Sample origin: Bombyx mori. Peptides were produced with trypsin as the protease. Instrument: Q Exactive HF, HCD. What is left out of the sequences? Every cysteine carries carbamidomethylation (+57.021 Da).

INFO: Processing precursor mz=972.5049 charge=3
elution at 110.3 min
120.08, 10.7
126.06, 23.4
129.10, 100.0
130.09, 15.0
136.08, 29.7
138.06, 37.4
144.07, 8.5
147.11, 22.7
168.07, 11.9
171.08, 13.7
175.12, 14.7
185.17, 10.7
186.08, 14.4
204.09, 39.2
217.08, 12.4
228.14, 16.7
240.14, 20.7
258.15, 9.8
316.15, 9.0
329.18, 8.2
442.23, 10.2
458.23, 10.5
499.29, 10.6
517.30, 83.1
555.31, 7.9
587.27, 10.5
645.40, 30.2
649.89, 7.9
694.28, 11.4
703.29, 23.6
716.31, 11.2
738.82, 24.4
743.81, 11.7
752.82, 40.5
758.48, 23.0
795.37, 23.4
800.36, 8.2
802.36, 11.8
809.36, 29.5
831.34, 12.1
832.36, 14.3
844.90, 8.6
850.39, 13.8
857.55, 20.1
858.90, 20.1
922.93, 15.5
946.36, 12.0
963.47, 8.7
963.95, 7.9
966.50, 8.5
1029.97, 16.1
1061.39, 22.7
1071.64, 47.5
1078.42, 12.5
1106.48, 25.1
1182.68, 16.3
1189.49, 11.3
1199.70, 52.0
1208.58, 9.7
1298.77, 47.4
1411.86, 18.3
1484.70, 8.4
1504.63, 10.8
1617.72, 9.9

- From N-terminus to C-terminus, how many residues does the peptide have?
  Residue count: 26.

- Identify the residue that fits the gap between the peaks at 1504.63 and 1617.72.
  The gap equals 113.09 and corresponds to leucine or isoleucine (L/I), which has a residue mass of 113.08.

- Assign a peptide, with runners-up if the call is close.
  KEAEEEDDDKSEVIVQVDVLKPSSVK
Probability: 0.99

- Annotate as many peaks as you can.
  * 147.11 = y1
* 517.30 = y5
* 645.40 = y6
* 758.48 = y7
* 857.55 = y8
* 1071.64 = y10
* 1199.70 = y11
* 1298.77 = y12
* 649.89 = y12(2+)
* 1411.86 = y13
* 258.15 = b2
* 329.18 = b3
* 458.23 = b4
* 587.27 = b5
* 716.31 = b6
* 831.34 = b7
* 1061.39 = b9
* 1189.49 = b10
* 703.29 = b12(2+)
* 1504.63 = b13
* 752.82 = b13(2+)
* 1617.72 = b14
* 809.36 = b14(2+)
* 858.90 = b15(2+)
* 922.93 = b16(2+)
* 1029.97 = b18(2+)
* 129.10 = y1-H2O
* 130.09 = y1-NH3
* 499.29 = y5-H2O
* 1182.68 = y11-NH3
* 240.14 = b2-H2O
* 694.28 = b12-H2O(2+)
* 743.81 = b13-H2O(2+)
* 800.36 = b14-H2O(2+)
* 963.95 = b17-NH3(2+)
* 966.50 = p-H2O(3+)
* 217.08 = internal SE
* 228.14 = internal VQ
* 316.15 = internal SEV
* 442.23 = internal VQVD

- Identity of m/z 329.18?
  At m/z 329.18 the ion is b3, which denotes the first 3 residues (KEA), charge 1+.

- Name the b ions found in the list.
  b2, b3, b4, b5, b6, b7, b9, b10, b12, b13, b14, b15, b16 and b18.